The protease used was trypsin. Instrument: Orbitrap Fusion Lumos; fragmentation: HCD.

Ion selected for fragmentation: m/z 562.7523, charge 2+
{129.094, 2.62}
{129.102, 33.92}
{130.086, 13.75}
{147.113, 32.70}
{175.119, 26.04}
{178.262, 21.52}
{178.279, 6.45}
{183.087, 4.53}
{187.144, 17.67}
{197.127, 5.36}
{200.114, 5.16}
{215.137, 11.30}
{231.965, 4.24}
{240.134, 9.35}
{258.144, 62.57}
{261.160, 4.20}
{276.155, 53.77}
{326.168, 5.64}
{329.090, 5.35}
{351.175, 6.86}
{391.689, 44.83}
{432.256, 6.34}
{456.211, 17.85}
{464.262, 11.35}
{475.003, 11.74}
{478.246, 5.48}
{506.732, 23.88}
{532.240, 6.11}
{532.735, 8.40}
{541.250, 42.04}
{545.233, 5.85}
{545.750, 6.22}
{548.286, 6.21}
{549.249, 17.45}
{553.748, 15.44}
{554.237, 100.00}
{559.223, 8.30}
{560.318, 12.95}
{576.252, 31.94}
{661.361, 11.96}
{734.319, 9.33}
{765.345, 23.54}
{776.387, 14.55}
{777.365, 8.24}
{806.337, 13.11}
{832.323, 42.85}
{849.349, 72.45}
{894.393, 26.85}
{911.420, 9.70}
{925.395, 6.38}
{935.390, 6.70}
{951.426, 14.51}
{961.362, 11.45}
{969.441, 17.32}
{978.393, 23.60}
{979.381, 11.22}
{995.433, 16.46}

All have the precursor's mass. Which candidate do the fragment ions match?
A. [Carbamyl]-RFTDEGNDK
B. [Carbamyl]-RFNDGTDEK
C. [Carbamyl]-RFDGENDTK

The answer is [Carbamyl]-RFNDGTDEK, option B.

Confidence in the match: 0.90
What each peak is: 147.113 [y1], 276.155 [y2], 549.249 [y5], 925.395 [y8], 200.114 [b1], 576.252 [b4], 734.319 [b6], 849.349 [b7], 978.393 [b8], 129.102 [y1-H2O], 130.086 [y1-NH3], 258.144 [y2-H2O], 559.223 [b4-NH3], 832.323 [b7-NH3], 961.362 [b8-NH3], 553.748 [precursor-H2O^2], 554.237 [precursor-NH3^2]